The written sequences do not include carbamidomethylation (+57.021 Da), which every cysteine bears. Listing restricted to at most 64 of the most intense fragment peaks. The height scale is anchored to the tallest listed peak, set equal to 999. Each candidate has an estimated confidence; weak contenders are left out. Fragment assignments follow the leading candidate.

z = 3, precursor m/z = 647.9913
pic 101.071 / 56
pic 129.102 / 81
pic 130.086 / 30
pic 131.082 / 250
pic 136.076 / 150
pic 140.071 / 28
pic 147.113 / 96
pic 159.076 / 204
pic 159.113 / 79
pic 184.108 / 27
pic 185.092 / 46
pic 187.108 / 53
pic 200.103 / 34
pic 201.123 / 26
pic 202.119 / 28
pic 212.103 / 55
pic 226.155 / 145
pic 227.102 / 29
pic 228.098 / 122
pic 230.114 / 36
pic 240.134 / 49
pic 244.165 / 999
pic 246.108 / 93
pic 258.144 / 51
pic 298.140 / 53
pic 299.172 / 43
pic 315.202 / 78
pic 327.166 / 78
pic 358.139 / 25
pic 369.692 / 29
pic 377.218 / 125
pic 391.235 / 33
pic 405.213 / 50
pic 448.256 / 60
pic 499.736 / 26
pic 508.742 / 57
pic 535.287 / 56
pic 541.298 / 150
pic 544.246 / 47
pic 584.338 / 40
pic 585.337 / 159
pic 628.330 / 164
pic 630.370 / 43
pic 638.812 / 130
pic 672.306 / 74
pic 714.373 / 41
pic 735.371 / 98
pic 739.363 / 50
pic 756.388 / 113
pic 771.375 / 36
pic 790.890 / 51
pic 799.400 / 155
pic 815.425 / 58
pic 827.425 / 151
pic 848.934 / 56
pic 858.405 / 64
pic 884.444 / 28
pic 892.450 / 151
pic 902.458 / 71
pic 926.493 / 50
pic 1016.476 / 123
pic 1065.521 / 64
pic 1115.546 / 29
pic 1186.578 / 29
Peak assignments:
ion	m/z
Q immonium	101.071
y1-H2O	129.102
y1-NH3	130.086
a2	131.082
y1	147.113
b2	159.076
internal-SV-CO	159.113
internal-SP	185.092
internal-SV	187.108
internal-AQ	200.103
y2-H2O	226.155
internal-PE	227.102
b3-H2O	228.098
internal-ASV-H2O	240.134
y2	244.165
b3	246.108
internal-ASV	258.144
internal-PEA	298.140
internal-VAQ	299.172
y3	315.202
b4-H2O	327.166
y7-H2O²⁺	369.692
y8-H2O²⁺	405.213
b10-H2O²⁺	499.736
b10²⁺	508.742
y5	541.298
y6	628.330
y14²⁺	735.371
y7-NH3	739.363
y7	756.388
y15-NH3²⁺	790.890
y15²⁺	799.400
y8	827.425
y16²⁺	848.934
y17²⁺	892.450
y9	926.493
b10	1016.476
b11	1115.546
b12	1186.578
Match: SASVQGRNTDVAQSPEAPK (0.99)
Calculated mass: 1940.9552 Da; Source protein: Ribosome-binding protein 1 (RRBP1, Q9P2E9); Residues: 602-620; Measured neutral mass: 1940.952 Da

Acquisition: The sample material stems from Homo sapiens. MS/MS fragmentation: HCD.